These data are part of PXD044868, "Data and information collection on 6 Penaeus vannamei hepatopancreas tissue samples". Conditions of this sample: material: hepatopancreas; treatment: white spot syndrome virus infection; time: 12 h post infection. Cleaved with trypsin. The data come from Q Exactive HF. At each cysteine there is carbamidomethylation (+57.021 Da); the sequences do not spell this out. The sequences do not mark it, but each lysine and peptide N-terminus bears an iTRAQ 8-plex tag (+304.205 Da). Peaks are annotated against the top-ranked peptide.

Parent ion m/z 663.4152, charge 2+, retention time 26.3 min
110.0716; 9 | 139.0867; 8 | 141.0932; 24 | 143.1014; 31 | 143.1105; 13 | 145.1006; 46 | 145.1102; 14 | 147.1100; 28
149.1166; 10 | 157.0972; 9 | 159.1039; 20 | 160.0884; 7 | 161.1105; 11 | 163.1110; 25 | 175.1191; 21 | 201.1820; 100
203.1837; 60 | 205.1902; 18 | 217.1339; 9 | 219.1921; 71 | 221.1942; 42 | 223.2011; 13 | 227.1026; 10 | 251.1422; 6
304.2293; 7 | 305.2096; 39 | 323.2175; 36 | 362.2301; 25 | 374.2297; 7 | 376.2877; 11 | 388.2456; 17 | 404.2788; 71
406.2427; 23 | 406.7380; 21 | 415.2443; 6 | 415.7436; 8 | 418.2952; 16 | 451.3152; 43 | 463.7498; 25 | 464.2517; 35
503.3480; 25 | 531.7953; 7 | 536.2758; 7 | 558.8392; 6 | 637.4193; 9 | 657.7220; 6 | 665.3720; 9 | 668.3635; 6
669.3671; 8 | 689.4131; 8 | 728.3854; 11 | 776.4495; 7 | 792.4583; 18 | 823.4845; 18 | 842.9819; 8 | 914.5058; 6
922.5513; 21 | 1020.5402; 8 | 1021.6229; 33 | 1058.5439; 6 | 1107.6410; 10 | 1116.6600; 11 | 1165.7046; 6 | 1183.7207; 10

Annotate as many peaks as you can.
451.3152: y1+ +K
637.4193: y3+ +SV
823.4845: y5+ +GE
922.5513: y6+ +V
404.2788: b1+ +V
503.3480: b2+ +V
689.4131: b4+ +GE
776.4495: b5+ +S
376.2877: a1+

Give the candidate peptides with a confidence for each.
VVGESVK
Conf.: very high, 98%

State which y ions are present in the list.
y1, y3, y5 and y6.

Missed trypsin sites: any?
No.

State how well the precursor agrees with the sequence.
The theoretical m/z is 663.4161, which gives an error of -1.3 ppm.

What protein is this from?
Spermatogonial stem-cell renewal factor (C7M84_019389, A0A3R7P724), residues 788 to 794.